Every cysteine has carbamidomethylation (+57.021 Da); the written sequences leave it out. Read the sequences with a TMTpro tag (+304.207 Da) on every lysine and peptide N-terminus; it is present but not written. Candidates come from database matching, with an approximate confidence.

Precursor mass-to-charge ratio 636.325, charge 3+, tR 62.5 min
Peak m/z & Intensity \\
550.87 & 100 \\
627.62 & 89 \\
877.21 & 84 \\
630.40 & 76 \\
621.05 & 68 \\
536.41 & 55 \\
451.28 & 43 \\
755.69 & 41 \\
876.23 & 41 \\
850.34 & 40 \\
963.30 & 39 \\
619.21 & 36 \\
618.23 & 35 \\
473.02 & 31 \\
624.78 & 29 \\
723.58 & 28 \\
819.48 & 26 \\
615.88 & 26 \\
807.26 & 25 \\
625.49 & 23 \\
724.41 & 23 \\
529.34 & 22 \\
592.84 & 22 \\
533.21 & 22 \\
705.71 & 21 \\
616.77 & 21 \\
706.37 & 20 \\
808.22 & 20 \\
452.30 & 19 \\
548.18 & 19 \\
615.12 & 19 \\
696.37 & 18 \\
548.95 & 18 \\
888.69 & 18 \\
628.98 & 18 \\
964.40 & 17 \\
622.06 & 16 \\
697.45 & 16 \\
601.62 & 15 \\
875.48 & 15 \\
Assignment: VTSEELHYFVQNH
Estimated confidence: confident, 99%
Calculated monoisotopic mass: 1905.9546 Da
Explained intensity: 36%
Bond coverage: 7 of 12
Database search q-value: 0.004
From protein: Cytochrome b-c1 complex subunit 2, mitochondrial (UQCRC2, P22695)
Location: 200-212
Organism: Homo sapiens
Neutral mass: 1905.953 Da
Termini: one end was not made by the enzyme
Residues whose order the peaks leave open: V1-E5, Y8-F9
Marked peaks: 550.87 is b7²⁺; 630.40 is prec-H2O³⁺; 755.69 is b10²⁺; 876.23 is b12²⁺; 850.34 is b5; 963.30 is b6; 473.02 is y7²⁺; 819.48 is b11²⁺; 807.26 is y6; 529.34 is y8²⁺; 705.71 is b9²⁺; 964.40 is b6 M+1

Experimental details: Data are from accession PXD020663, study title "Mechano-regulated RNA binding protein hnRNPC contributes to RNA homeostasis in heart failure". Sample origin: Homo sapiens. Enzyme used for proteolysis: trypsin. The peptide ions were fragmented by CID; the mass spectrometer was Orbitrap Fusion Lumos. The fragment scans are low resolution (about ±0.5 m/z).